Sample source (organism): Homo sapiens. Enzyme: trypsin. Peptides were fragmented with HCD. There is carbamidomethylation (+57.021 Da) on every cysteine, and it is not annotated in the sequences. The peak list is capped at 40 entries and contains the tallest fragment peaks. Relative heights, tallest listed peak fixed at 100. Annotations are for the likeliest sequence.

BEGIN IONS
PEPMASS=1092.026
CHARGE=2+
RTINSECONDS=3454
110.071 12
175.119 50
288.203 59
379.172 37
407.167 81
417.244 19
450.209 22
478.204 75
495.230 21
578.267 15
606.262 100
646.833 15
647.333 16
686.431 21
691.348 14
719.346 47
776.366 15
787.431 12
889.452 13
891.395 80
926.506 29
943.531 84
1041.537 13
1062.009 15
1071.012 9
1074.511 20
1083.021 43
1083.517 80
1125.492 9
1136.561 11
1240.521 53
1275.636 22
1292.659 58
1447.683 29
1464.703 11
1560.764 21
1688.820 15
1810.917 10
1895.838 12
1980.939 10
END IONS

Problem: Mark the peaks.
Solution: y(1) 175.12, y(2) 288.20, y(3) 417.24, y(5) 686.43, y(7) 943.53, y(10) 1292.66, y(10)^2 646.83, y(12) 1464.70, b(4) 407.17, b(5) 478.20, b(6) 606.26, b(7) 719.35, b(8) 776.37, b(9) 891.40, b(11) 1125.49, b(12) 1240.52, b(17) 1895.84, y(7)-NH3 926.51, y(8)-NH3 1041.54, y(10)-NH3 1275.64, y(12)-NH3 1447.68, y(13)-NH3 1560.76, y(14)-NH3 1688.82, a(4) 379.17, a(5) 450.21, a(6) 578.27, a(7) 691.35, prec-H2O^2 1083.02, prec-NH3^2 1083.52, imm. H 110.07, y(10)^2 M+1 647.33

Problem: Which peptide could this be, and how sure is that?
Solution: [-17.0265]-QASHAQLGDAYDQEIRELR - 99%

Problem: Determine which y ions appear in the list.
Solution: y1, y2, y3, y5, y7, y10 and y12.